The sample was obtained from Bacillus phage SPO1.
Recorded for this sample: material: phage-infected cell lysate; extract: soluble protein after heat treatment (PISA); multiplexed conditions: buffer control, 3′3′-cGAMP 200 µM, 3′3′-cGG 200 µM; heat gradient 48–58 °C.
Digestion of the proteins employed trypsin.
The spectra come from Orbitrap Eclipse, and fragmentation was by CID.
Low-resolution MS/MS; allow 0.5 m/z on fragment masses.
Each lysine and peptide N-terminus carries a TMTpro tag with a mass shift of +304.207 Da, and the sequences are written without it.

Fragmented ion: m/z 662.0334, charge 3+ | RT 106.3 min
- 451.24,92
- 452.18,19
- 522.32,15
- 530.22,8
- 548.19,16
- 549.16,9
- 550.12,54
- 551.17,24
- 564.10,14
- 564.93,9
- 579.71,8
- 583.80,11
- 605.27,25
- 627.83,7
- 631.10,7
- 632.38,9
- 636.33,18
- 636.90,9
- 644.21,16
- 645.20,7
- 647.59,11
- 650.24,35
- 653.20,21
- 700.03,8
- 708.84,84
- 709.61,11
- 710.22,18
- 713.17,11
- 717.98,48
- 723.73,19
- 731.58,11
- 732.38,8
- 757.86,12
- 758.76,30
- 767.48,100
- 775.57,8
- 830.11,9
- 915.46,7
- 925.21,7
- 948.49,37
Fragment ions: y1 +K (451.24), y2 +V (550.12), y3 +Y (713.17), y7(2+) (530.22), b6 (925.21), b8(2+) +DS (564.10), b10(2+) +GS (636.33), b11(2+) +Y (717.98), b12(2+) +V (767.48), b9-18(2+) (583.80), y1 13C (452.18), y2 13C (551.17)
Best hit: VYSGTLDSGSYVK (confidence 0.99)
Modified residues: only the fixed ones
Chemical formula: C77[13C]14H144N16[15N]4O28
Calculated monoisotopic mass: 1983.0810 Da
Precursor error: -1.3 ppm
Bond coverage: 5 of 12
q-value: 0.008
Stretches of unproven order: V1-L6, D7-S8, G9-S10